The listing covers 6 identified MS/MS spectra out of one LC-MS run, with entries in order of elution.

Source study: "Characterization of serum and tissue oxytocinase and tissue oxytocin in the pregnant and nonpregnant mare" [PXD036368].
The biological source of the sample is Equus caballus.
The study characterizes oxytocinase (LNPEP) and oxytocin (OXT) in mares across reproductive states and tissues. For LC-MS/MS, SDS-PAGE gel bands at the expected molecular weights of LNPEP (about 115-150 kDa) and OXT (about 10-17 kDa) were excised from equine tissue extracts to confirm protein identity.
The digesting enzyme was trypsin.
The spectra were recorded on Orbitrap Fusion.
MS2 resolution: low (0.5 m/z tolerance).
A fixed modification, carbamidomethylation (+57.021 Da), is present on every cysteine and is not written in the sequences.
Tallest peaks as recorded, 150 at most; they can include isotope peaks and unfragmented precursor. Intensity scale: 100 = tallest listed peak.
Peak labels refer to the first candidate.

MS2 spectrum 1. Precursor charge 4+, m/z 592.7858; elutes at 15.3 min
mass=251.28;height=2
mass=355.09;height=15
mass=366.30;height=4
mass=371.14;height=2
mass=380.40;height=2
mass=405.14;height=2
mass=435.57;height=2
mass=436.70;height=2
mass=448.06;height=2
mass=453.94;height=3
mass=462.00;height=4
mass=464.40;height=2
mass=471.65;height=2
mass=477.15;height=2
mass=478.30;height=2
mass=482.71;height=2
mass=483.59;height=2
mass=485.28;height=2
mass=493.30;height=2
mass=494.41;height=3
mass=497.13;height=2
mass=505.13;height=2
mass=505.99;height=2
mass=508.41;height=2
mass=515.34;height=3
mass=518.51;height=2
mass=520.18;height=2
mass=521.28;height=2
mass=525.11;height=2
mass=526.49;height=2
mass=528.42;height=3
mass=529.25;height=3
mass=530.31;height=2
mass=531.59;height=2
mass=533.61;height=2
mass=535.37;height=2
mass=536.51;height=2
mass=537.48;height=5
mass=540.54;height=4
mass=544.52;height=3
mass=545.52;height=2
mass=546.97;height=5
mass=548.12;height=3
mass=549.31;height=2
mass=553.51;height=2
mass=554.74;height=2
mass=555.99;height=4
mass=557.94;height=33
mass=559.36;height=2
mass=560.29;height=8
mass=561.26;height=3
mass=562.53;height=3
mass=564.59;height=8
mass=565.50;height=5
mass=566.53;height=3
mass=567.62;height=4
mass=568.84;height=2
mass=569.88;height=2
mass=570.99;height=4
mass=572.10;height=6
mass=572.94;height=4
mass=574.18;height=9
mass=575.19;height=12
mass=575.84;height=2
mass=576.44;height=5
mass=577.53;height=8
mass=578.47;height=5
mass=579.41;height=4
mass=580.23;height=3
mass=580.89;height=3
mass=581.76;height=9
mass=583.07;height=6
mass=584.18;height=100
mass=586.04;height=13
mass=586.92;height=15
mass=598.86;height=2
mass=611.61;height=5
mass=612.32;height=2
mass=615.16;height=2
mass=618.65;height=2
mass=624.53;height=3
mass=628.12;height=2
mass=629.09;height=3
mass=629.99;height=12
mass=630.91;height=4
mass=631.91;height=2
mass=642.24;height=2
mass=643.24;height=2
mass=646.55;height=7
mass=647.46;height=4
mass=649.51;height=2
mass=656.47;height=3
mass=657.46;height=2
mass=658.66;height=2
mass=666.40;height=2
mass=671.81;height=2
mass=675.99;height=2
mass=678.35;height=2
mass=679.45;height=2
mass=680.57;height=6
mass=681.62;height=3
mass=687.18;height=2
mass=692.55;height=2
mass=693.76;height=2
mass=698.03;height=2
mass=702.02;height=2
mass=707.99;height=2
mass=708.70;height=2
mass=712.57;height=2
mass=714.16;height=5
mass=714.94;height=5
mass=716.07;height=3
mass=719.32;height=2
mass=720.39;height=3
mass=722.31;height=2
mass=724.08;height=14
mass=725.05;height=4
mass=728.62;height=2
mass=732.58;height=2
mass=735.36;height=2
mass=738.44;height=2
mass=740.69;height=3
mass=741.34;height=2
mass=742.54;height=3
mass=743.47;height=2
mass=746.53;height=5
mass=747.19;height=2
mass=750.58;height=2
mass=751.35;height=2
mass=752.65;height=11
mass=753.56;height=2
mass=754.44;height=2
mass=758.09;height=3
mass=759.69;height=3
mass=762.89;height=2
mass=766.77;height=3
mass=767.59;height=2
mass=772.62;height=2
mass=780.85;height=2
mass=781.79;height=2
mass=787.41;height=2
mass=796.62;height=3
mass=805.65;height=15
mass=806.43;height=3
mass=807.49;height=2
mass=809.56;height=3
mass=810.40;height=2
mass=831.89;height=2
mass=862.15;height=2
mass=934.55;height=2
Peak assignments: 557.94: y10^2+; 575.19: y16^3+; 586.04: y11^2+; 629.99: y12^2+; 724.08: y14^2+; 752.65: y21^3+; 805.65: y15^2+
Interpretation: IPAHQVLYSTSGEDASGKYCGK (0.95)
Calculated mass: 2367.1165 Da; Intensity explained: 17%

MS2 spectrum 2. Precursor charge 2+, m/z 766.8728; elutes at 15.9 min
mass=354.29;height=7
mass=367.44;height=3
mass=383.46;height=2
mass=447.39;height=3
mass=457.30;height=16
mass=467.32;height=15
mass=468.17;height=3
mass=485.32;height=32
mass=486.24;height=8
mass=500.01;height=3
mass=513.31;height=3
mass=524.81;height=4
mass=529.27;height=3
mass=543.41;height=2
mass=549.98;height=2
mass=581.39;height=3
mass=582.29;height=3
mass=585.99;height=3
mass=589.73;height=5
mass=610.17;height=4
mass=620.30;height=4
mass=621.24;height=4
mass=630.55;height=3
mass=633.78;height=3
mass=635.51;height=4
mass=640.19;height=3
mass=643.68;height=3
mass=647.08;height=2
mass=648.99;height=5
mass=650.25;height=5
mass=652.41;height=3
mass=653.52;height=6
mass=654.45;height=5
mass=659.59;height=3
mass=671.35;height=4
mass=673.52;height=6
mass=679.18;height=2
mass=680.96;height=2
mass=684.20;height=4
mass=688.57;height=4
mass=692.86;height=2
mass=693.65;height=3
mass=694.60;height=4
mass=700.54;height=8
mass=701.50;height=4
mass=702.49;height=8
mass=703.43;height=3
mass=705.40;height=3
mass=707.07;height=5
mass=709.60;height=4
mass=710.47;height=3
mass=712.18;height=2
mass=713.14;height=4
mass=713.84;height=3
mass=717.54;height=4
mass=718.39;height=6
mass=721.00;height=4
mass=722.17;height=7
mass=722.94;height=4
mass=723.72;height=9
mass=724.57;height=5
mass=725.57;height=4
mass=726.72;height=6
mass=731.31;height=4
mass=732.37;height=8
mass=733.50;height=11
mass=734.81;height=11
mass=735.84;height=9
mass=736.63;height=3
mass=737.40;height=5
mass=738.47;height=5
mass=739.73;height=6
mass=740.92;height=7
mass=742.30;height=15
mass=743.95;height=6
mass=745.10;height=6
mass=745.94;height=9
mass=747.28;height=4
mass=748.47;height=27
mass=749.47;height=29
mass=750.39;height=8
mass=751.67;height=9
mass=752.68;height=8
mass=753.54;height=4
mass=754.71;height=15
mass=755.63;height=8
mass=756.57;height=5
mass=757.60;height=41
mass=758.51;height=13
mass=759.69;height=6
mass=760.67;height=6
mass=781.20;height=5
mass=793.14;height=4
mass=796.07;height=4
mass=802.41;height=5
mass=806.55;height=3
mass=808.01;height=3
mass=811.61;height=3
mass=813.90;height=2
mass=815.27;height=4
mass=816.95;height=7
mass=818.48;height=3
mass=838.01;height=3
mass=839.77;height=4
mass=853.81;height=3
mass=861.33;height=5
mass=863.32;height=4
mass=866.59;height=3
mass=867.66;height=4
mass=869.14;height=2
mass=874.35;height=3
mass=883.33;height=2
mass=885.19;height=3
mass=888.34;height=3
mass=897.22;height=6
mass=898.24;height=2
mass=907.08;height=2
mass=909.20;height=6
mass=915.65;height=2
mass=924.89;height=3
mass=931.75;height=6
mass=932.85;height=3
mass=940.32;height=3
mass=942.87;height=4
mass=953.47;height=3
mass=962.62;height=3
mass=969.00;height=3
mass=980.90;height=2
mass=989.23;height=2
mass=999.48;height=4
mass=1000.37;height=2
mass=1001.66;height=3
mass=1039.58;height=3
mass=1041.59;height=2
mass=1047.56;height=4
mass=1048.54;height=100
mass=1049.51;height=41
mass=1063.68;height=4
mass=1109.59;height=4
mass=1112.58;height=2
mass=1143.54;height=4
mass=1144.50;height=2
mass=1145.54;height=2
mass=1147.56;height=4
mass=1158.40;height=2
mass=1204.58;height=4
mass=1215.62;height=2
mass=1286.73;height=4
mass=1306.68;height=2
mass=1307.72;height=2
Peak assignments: 447.39: y4; 457.30: a6; 467.32: b6-H2O; 468.17: b6-H2O M+1; 485.32: b6; 486.24: b6 M+1; 748.47: y7-NH3; 757.60: precursor-H2O^2+; 999.48: b11; 1000.37: b11 M+1; 1048.54: y10; 1049.51: y10 M+1; 1147.56: y11; 1204.58: y12
Interpretation: AGLSGVPADACSTAQK (0.99)
Calculated mass: 1531.7301 Da; Intensity explained: 32%

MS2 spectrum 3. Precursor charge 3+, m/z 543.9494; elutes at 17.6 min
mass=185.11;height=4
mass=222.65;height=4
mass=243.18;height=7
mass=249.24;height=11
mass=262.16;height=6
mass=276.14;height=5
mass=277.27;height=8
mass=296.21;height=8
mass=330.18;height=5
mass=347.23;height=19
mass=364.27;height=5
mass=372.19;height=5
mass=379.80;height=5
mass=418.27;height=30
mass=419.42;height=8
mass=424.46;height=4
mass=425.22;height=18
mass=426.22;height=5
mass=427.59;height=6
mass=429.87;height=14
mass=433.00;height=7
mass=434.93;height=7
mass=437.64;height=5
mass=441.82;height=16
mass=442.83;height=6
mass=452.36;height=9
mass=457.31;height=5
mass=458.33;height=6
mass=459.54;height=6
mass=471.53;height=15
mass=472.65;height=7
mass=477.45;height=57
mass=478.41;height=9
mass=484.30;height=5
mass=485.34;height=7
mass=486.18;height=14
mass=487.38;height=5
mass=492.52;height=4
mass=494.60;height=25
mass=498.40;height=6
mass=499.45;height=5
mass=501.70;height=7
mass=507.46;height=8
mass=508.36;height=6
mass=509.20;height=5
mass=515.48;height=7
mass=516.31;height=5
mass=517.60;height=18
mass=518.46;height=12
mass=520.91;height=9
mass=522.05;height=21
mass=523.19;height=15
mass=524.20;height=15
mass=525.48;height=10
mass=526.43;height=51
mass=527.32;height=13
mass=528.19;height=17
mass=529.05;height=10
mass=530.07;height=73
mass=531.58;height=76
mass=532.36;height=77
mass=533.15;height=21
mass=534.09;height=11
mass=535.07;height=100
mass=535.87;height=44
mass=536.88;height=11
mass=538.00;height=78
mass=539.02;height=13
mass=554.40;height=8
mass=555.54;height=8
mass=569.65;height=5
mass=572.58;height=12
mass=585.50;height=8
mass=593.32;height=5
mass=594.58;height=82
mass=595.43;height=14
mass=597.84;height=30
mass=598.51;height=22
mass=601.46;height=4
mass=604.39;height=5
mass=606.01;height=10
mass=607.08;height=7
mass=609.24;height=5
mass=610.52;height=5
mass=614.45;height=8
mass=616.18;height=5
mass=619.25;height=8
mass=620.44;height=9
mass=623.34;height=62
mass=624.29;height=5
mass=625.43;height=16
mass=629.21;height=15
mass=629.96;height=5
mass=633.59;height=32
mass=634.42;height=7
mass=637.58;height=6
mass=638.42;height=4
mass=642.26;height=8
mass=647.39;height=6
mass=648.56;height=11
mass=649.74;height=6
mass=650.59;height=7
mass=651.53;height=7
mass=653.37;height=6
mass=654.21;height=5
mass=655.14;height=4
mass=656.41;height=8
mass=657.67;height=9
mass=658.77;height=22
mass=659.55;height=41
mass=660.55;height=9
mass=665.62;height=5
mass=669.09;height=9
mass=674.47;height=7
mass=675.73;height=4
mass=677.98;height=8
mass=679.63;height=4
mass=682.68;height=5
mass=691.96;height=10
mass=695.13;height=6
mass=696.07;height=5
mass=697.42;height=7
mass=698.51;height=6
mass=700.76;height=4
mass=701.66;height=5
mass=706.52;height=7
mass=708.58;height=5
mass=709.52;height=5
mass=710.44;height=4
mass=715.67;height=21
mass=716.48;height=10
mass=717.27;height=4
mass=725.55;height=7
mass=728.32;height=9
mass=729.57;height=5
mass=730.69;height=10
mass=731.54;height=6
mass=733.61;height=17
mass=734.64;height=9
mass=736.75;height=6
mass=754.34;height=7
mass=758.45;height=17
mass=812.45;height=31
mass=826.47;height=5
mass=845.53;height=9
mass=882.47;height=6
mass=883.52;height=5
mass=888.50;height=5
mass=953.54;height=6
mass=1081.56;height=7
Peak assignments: 347.23: y3; 418.27: y4; 419.42: y4 M+1; 425.22: b4-H2O; 426.22: b4-H2O M+1; 429.87: y8^2+; 477.45: y13^3+ or b9-H2O^2+; 494.60: y9^2+; 530.07: y10^2+; 531.58: y5; 538.00: precursor-H2O^3+; 554.40: b5-H2O; 594.58: y11^2+; 625.43: b6-H2O; 633.59: b12-H2O^2+; 659.55: y6; 660.55: y6 M+1; 669.09: b13-H2O^2+; 715.67: y13^2+; 730.69: y7; 731.54: y7 M+1; 733.61: b14-H2O^2+
Interpretation: EALEEAEKAQIAAEK (0.99)
Calculated mass: 1628.8257 Da; Intensity explained: 33%

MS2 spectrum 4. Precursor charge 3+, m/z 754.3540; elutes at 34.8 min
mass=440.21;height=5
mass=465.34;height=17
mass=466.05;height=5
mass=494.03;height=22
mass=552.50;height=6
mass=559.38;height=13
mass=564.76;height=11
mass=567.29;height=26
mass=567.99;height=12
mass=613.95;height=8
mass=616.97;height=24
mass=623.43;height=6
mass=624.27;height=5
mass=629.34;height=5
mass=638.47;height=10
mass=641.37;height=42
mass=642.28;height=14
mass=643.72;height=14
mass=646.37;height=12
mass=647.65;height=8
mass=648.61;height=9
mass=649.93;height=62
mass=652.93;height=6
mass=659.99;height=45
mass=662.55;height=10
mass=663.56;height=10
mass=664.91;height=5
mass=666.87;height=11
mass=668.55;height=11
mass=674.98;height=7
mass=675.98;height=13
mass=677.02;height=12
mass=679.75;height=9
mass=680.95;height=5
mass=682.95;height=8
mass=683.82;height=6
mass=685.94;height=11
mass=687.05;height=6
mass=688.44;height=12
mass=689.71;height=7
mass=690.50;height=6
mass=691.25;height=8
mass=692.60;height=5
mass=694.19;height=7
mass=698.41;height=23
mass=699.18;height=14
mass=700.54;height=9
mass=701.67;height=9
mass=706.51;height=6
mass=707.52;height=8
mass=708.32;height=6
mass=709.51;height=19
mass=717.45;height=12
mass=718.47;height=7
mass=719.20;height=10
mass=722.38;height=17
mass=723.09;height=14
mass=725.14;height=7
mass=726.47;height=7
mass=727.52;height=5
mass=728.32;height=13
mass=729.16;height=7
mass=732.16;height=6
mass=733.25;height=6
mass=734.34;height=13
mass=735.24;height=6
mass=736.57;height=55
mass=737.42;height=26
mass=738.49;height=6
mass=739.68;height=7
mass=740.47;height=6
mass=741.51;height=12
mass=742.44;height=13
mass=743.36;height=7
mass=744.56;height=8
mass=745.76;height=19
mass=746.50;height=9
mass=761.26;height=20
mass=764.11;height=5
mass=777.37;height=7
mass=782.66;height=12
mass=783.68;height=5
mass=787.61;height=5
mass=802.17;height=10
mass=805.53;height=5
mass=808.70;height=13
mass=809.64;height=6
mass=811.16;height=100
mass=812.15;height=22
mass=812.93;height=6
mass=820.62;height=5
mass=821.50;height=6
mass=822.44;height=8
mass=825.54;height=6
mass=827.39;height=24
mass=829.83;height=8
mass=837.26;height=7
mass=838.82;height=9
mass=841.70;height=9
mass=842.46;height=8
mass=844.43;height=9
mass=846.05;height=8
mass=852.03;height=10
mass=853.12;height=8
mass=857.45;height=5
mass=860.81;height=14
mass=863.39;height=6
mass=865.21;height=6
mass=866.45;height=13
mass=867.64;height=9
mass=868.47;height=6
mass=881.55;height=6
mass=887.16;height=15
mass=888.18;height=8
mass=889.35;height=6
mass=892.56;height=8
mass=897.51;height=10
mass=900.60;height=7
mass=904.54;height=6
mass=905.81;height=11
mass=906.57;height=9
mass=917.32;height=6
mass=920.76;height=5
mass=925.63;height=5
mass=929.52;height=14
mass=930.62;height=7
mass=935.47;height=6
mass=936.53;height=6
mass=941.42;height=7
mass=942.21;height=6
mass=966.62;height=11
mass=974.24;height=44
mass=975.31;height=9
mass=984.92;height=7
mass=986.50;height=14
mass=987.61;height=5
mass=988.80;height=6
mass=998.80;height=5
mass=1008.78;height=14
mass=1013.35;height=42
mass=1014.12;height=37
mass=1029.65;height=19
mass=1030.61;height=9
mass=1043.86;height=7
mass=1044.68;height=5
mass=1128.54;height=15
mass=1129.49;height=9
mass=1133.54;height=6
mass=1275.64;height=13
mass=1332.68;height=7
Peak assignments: 494.03: y11^2+; 559.38: y6; 564.76: b11^2+; 567.29: y12^2+; 616.97: y13^2+; 638.47: b12^2+; 641.37: b6; 642.28: b6 M+1; 646.37: y7; 666.87: b13^2+; 698.41: b7 or y14^2+; 717.45: y8; 718.47: y8 M+1; 782.66: y16^2+; 808.70: b16^2+; 811.16: y17^2+; 860.81: y18^2+; 866.45: b9; 867.64: b9 M+1; 929.52: y10; 930.62: y10 M+1; 966.62: y20^2+; 986.50: y11; 987.61: y11 M+1; 1008.78: b21^2+; 1029.65: b10; 1030.61: b10 M+1; 1128.54: b11; 1129.49: b11 M+1; 1133.54: y12; 1275.64: b12; 1332.68: b13
Interpretation: VDDPDVGPAYVFGPDASGGQAAR (0.99)
Calculated mass: 2260.0396 Da; Intensity explained: 30%

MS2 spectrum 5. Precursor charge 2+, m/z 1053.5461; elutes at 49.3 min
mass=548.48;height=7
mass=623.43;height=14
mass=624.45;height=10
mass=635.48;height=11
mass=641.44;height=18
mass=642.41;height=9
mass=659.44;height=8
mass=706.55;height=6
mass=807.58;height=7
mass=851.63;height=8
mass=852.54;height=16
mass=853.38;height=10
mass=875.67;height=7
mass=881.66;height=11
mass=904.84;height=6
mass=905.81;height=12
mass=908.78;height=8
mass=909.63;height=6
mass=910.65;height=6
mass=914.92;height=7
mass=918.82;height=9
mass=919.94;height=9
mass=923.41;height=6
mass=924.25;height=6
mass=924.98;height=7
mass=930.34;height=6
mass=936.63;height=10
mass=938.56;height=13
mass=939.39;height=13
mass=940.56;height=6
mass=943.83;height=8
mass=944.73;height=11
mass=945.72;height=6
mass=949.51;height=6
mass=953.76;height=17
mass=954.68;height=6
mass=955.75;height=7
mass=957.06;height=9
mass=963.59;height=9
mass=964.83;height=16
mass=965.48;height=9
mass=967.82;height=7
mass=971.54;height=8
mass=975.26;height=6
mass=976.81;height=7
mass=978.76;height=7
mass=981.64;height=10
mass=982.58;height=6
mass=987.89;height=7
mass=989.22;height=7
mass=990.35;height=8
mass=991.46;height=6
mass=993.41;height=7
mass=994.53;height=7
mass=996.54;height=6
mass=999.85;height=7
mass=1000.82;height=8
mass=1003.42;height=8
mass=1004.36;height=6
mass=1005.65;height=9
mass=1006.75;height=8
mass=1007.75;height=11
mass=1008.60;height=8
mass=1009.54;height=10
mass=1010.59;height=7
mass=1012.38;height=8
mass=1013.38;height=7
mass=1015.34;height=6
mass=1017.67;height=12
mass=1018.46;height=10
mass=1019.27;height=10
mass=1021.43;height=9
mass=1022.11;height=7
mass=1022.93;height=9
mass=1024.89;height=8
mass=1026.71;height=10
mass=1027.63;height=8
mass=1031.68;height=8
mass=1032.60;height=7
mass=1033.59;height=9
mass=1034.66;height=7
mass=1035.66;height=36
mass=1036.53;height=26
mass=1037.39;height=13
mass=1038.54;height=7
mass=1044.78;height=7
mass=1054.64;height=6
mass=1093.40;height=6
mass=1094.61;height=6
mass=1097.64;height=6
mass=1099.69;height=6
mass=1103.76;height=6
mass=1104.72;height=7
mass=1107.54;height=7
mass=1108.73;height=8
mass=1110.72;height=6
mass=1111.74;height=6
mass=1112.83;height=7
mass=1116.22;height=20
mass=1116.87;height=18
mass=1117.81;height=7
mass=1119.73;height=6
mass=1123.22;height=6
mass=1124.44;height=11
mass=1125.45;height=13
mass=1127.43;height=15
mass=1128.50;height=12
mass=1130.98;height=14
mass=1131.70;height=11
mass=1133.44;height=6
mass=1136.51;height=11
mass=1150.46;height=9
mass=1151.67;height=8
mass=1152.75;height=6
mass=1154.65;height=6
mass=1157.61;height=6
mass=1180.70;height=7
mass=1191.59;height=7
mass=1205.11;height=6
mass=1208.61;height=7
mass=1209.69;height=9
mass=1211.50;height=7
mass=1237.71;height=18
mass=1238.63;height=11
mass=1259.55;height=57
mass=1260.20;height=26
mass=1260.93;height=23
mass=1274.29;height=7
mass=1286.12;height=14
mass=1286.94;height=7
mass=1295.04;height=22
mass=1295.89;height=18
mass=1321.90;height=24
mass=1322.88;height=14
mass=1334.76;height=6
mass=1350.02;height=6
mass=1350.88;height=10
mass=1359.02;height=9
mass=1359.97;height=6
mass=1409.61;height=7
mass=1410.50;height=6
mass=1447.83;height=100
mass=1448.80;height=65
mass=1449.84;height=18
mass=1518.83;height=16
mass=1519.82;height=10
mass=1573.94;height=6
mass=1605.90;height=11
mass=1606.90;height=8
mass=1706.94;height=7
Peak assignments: 548.48: y4; 635.48: y5; 641.44: b7-H2O; 659.44: b7; 706.55: y6; 807.58: y7; 852.54: b9-NH3; 853.38: b9-NH3 M+1; 936.63: y8; 953.76: y17^2+; 1033.59: y9-H2O; 1237.71: y10; 1238.63: y10 M+1; 1350.88: y11; 1447.83: y12; 1448.80: y12 M+1; 1518.83: y13; 1519.82: y13 M+1; 1605.90: y14; 1606.90: y14 M+1; 1706.94: y15
Interpretation: TVAQTSAPIWDETASFLIR (0.99)
Calculated mass: 2105.0793 Da; Intensity explained: 23%

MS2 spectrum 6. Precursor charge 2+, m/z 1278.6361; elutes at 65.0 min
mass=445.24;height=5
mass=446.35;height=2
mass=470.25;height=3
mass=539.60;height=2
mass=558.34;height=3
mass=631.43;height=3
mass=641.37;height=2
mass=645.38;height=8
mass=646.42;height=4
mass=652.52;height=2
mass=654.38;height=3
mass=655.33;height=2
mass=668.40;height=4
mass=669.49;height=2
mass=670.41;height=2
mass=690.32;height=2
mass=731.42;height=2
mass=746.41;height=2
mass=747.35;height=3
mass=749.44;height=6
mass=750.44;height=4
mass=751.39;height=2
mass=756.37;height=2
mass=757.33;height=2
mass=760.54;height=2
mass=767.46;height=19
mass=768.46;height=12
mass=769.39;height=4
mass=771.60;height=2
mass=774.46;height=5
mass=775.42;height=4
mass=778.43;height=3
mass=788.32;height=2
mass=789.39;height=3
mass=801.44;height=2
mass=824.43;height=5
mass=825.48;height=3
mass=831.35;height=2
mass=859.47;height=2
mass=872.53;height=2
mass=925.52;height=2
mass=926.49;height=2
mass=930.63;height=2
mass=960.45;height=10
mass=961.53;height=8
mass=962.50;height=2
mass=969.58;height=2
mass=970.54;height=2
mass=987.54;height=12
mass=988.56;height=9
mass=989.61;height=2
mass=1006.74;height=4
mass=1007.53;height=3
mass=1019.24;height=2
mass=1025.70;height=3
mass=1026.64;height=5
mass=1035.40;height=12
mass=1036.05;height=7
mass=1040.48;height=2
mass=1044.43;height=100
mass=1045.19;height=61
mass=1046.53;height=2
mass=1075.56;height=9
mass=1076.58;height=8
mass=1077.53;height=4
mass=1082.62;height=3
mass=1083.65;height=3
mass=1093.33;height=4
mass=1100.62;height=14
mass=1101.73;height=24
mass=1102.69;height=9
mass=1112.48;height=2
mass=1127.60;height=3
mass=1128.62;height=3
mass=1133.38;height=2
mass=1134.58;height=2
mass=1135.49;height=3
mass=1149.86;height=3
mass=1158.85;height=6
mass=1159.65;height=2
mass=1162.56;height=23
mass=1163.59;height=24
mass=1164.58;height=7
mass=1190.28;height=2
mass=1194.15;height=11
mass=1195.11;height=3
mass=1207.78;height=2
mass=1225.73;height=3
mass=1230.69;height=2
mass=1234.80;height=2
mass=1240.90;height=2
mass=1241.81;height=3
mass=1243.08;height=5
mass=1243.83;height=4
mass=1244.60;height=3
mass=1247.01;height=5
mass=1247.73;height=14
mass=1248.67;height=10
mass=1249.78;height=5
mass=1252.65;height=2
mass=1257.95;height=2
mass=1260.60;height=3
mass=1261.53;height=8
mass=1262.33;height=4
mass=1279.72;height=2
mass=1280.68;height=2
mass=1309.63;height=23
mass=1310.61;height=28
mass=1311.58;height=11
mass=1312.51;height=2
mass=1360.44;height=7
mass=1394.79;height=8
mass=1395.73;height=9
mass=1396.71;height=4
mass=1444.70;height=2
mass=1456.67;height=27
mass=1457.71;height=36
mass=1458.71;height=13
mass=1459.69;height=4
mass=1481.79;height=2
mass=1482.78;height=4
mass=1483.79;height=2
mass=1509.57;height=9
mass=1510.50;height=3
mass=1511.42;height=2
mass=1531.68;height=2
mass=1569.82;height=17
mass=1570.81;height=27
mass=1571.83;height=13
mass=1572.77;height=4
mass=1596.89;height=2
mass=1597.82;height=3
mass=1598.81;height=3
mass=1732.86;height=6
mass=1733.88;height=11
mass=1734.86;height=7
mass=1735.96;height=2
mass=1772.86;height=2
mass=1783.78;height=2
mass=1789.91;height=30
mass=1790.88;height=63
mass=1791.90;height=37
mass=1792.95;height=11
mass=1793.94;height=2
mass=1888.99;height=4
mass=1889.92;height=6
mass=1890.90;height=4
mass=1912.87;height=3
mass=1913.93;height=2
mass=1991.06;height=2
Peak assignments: 445.24: y5; 470.25: b5; 558.34: y6; 645.38: y7; 646.42: y7 M+1; 668.40: b7; 749.44: b8-H2O; 767.46: b8; 768.46: b8 M+1; 774.46: y8; 824.43: b9; 825.48: b9 M+1; 960.45: y9; 969.58: b10-H2O; 987.54: b10; 988.56: b10 M+1; 1044.43: y19^2+; 1075.56: y10; 1082.62: b11-H2O; 1100.62: b11; 1101.73: y20^2+; 1162.56: y11; 1247.73: b12; 1248.67: b12 M+1; 1309.63: y12; 1394.79: b13; 1395.73: b13 M+1; 1456.67: y13; 1481.79: b14; 1569.82: y14; 1732.86: y15; 1789.91: y16; 1888.99: y17
Interpretation: GIALDPTVGYLFFSDWESLSGGPK (0.99)
Calculated mass: 2555.2584 Da; Intensity explained: 39%